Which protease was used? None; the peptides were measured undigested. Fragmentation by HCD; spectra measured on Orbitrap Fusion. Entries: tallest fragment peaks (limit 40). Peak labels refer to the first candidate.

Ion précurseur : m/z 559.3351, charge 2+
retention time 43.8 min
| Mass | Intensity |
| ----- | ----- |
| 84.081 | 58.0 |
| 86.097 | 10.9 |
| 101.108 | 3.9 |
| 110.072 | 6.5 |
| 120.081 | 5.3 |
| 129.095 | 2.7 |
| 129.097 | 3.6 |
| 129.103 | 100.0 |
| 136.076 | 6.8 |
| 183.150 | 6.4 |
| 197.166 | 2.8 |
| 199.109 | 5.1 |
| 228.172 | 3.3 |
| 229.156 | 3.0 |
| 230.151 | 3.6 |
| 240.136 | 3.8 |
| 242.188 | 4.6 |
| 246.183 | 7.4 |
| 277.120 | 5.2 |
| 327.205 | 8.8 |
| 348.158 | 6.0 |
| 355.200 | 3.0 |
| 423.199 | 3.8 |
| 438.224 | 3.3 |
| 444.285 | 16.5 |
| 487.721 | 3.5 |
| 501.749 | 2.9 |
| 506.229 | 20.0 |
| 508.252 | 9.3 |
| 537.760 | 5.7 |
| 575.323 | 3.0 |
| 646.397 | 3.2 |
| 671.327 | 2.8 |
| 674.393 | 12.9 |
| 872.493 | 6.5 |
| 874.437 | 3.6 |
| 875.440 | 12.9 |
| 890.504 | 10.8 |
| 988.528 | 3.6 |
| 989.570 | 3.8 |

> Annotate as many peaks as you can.
84.081: immonium K-NH3, 101.108: a1+, 120.081: immonium F, 228.172: b2+, 229.156: y2-NH3+, 246.183: y2+, 444.285: y4+, 575.323: b5+, 646.397: a6+, 674.393: b6+, 872.493: b8+, 890.504: y8+, 989.570: y9+

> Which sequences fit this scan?
KVFEAVPTKV
Match confidence: 0.99
Alternative assignments: none

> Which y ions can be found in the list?
y2, y4, y8 and y9.

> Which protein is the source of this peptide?
DEP domain-containing protein 7 (DEPDC7, Q96QD5), residues 106 to 115.

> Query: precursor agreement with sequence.
From the calculated m/z, 559.3344, an error of +1.2 ppm follows.